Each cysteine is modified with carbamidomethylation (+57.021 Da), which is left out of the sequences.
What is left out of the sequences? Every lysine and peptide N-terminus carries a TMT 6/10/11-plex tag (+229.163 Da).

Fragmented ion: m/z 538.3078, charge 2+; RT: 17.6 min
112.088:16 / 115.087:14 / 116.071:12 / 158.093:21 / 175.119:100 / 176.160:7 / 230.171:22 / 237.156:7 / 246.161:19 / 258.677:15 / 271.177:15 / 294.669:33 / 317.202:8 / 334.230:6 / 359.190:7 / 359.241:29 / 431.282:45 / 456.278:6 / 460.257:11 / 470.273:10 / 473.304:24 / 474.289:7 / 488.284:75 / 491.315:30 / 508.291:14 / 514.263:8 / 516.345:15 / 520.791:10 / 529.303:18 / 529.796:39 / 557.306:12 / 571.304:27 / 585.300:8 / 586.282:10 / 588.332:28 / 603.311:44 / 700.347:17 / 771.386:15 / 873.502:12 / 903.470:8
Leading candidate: SRN(deam)EAIR 0.50 / SRN(deam)EALR 0.50
The sequence fits with Ile and with Leu.
Peaks accounted for, taking the likeliest candidate:
112.088:16 (imm. R-17) / 115.087:14 (?) / 116.071:12 (?) / 158.093:21 (y_1-17) / 175.119:100 (y_1) / 176.160:7 (?) / 230.171:22 (cleaved tag) / 237.156:7 (?) / 246.161:19 (?) / 258.677:15 (?) / 271.177:15 (y_2-17) / 294.669:33 (?) / 317.202:8 (b_1) / 334.230:6 (?) / 359.190:7 (b_4^2) / 359.241:29 (y_3) / 431.282:45 (?) / 456.278:6 (b_2-17) / 460.257:11 (?) / 470.273:10 (y_4-18) / 473.304:24 (b_2) / 474.289:7 (?) / 488.284:75 (y_4) / 491.315:30 (?) / 508.291:14 (?) / 514.263:8 (?) / 516.345:15 (?) / 520.791:10 (?) / 529.303:18 (prec-18^2) / 529.796:39 (prec-17^2) / 557.306:12 (?) / 571.304:27 (b_3-17) / 585.300:8 (y_5-18) / 586.282:10 (y_5-17) / 588.332:28 (b_3) / 603.311:44 (y_5) / 700.347:17 (b_4-17) / 771.386:15 (b_5-17) / 873.502:12 (?) / 903.470:8 (?)

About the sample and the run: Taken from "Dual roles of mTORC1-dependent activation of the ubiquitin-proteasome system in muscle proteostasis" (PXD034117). The sample was prepared from Mus musculus. Sample conditions: material: skeletal muscle. Protease used: trypsin. Data acquired on Q Exactive HF.